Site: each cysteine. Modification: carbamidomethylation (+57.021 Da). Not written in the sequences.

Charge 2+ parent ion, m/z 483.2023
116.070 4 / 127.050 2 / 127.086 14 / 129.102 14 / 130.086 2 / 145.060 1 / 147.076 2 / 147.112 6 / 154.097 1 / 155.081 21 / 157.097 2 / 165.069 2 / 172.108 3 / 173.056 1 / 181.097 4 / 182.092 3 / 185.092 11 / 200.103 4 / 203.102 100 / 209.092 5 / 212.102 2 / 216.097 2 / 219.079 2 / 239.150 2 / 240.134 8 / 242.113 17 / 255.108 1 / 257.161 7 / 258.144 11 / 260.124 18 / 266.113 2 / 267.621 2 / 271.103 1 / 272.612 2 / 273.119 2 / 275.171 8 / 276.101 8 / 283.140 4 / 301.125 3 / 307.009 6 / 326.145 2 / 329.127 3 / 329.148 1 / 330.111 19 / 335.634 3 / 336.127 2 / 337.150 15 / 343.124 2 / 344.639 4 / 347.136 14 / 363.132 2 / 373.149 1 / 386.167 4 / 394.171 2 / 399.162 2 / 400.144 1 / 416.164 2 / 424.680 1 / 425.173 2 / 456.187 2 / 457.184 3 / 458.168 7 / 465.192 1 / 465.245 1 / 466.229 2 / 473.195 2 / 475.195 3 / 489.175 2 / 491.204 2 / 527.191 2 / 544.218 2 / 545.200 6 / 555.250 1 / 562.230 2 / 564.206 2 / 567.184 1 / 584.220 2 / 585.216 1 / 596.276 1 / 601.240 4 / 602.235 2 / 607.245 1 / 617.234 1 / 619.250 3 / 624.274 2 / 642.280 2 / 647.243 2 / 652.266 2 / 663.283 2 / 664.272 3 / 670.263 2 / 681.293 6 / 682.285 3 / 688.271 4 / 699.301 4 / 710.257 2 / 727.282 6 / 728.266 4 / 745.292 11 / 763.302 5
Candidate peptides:
- QAM[Oxidation]QSGSGPS (secure)
Modifications: oxidation on M3; Chemical formula: C36H60N12O17S; Monoisotopic mass: 964.3920 Da; Precursor error: -2.0 ppm; Intensity explained: 62%; Backbone bonds with an ion: 7 of 9; Precursor neutral mass: 964.390 Da; Residues whose order the peaks leave open: Q1-A2, P9-S10
Marked peaks:
m/z 127.050: int(SG-18)
m/z 127.086: int(GP-28)
m/z 145.060: int(SG)
m/z 155.081: int(GP)
m/z 172.108: a2
m/z 182.092: b2-18
m/z 185.092: y2-18
m/z 200.103: b2
m/z 203.102: y2
m/z 216.097: int(QS)
m/z 219.079: int(AM[Oxidation])
m/z 242.113: y3-18
m/z 255.108: int(QSG-18)
m/z 260.124: y3
m/z 273.119: int(QSG)
m/z 276.101: int(M[Oxidation]Q)
m/z 283.140: b3-64
m/z 329.127: b3-18
m/z 329.148: y4-18
m/z 330.111: b3-17
m/z 347.136: b3
m/z 363.132: int(M[Oxidation]QS)
m/z 386.167: y5-18
m/z 457.184: b4-18
m/z 458.168: b4-17
m/z 473.195: y6-18
m/z 475.195: b4
m/z 491.204: y6
m/z 544.218: b5-18
m/z 545.200: b5-17
m/z 555.250: b6-64
m/z 562.230: b5
m/z 601.240: b6-18
m/z 619.250: b6
m/z 642.280: b7-64
m/z 688.271: b7-18
m/z 699.301: b8-64
m/z 745.292: b8-18
m/z 763.302: b8

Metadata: The sample: organism: Brassica napus; material: rapeseed protein isolate; extract: alkaline extraction, acid precipitation, soluble at pH 7.2, ultrafiltration 3 kDa. Enzymatic digestion was performed using trypsin. Instrument and fragmentation method: Orbitrap Exploris 480, HCD.